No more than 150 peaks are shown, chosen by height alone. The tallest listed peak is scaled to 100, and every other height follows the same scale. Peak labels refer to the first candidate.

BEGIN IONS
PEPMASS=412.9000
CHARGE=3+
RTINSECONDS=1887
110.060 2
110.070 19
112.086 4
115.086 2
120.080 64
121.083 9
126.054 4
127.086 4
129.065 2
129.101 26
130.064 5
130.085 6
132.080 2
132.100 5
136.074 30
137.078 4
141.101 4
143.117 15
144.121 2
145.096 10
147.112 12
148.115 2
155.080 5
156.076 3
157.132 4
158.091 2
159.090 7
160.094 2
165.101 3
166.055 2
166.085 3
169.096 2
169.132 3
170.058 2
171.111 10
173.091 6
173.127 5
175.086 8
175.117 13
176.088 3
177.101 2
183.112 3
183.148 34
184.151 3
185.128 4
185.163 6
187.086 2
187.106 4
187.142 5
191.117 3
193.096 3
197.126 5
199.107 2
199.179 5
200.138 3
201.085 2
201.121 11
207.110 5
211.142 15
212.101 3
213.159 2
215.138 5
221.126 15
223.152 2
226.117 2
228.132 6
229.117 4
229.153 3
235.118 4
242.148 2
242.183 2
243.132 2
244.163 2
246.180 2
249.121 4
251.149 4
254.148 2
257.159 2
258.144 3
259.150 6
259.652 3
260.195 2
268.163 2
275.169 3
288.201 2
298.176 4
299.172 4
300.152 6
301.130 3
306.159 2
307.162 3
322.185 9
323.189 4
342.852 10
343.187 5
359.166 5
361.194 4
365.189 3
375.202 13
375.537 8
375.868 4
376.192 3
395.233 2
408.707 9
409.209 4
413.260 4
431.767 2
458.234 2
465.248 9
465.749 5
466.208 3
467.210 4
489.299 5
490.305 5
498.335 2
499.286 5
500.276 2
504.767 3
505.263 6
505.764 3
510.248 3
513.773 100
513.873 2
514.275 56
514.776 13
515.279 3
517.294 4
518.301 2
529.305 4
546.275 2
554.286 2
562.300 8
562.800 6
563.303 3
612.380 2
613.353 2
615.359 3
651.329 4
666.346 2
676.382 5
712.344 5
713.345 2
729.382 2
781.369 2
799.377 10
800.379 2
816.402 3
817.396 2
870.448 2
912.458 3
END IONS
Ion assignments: 175.117 y1, 361.194 y2, 517.294 y3, 259.150 y3^2, 729.382 y5, 365.189 y5^2, 816.402 y6, 408.707 y6^2, 465.248 y7^2, 513.773 y8^2, 342.852 y8^3, 562.300 y9^2, 375.202 y9^3, 211.142 b2, 158.091 y1-NH3, 343.187 y2-H2O, 499.286 y3-H2O, 500.276 y3-NH3, 712.344 y5-NH3, 799.377 y6-NH3, 912.458 y7-NH3, 504.767 y8-H2O^2, 505.263 y8-NH3^2, 490.305 b5-H2O, 183.148 a2, 298.176 internal PLS, 510.248 internal PLSPD, 666.346 internal PLSPDR, 112.086 imm R-NH3, 159.090 imm W, 160.094 imm W isotope, 184.151 a2 isotope, 259.652 y3^2 isotope, 375.537 y9^3 isotope, 375.868 y9^3 2nd isotope, 409.209 y6^2 isotope, 465.749 y7^2 isotope, 505.764 y8-NH3^2 isotope, 514.275 y8^2 isotope, 514.776 y8^2 2nd isotope, 515.279 y8^2 3rd isotope, 518.301 y3 isotope, 562.800 y9^2 isotope, 563.303 y9^2 2nd isotope, 713.345 y5-NH3 isotope, 800.379 y6-NH3 isotope
Suggested sequence: LPPLSPDRWR
Estimated probability: 99%
Formula: C57H89N17O14; Theoretical neutral mass: 1235.6775 Da; Mass error: +0.5 ppm; Matched intensity: 44%; Cleavages seen: 8 of 9; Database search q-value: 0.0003; Neutral mass: 1235.678 Da

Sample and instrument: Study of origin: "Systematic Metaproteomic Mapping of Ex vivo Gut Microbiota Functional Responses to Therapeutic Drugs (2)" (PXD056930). Sample details: organism: human gut metagenome; material: feces (ex vivo cultured gut microbiota). Cleaved with trypsin. For these measurements the instrument was Orbitrap Exploris 480 and fragmentation was done by HCD.